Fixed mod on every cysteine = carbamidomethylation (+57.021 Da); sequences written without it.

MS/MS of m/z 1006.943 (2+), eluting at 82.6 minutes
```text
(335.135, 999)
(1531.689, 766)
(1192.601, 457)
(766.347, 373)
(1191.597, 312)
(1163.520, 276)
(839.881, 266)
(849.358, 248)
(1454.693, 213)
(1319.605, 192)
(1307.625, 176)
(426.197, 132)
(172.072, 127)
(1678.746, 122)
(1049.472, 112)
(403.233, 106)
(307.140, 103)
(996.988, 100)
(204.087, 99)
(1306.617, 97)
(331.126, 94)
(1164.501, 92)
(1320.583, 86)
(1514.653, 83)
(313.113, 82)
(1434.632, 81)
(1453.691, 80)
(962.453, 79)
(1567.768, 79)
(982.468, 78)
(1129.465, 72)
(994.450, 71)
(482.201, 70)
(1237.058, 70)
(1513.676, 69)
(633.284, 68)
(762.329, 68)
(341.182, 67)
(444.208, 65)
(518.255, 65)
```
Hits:
1. NGYFPDGVNSLSEDDGQAK 99%
PTMs: none
Molecular formula: C85H125N23O34
Calculated monoisotopic mass: 2011.8759 Da
Intensity explained: 62%
Observed mass: 2011.871 Da
Ions assigned:
172.072 b_2
307.140 a_3
335.135 b_3
403.233 y_4
482.201 b_4
518.255 y_5
633.284 y_6
762.329 y_7
766.347 y_15^2+
839.881 y_16^2+
849.358 y_8
1049.472 y_10
1163.520 y_11
1319.605 y_13
1434.632 y_14
1513.676 y_15-18
1514.653 y_15-17
1531.689 y_15
1678.746 y_16

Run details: The sample was digested using trypsin.